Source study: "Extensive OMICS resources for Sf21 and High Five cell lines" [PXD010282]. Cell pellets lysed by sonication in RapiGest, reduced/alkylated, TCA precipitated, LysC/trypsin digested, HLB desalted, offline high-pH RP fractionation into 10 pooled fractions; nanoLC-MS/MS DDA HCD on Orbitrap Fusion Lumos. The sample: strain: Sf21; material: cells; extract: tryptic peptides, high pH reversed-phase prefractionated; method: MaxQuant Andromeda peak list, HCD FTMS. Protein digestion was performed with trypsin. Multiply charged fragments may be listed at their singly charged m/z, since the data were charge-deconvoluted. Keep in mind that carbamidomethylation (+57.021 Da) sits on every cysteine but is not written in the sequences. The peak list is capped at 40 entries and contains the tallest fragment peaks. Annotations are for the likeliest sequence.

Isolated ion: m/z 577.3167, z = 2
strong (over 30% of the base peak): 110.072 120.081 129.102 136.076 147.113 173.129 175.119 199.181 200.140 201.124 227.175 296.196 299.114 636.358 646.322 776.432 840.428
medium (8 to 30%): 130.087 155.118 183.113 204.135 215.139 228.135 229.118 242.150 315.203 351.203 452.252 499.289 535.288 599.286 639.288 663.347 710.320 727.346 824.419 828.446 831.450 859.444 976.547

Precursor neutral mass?
Neutral mass = 2 × (m/z − 1.00728) = 1152.619 Da.

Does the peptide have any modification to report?
Yes. To report: oxidation on M6.

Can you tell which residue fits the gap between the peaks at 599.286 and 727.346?
The difference is 128.060, which corresponds to glutamine (Q), residue mass 128.059.

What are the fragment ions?
147.113 → y1
204.135 → y2
351.203 → y3
452.252 → y4
599.286 → y5
727.346 → y6
840.428 → y7
201.124 → b2
129.102 → y1-H2O
130.087 → y1-NH3
535.288 → y5-CH4SO
663.347 → y6-CH4SO
710.320 → y6-NH3
776.432 → y7-CH4SO
976.547 → y9-CH4SO
183.113 → b2-H2O
296.196 → b3-H2O
173.129 → a2
120.081 → immonium F

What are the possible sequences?
1. LSLLQM(ox)TFGK: 99%

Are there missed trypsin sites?
Zero.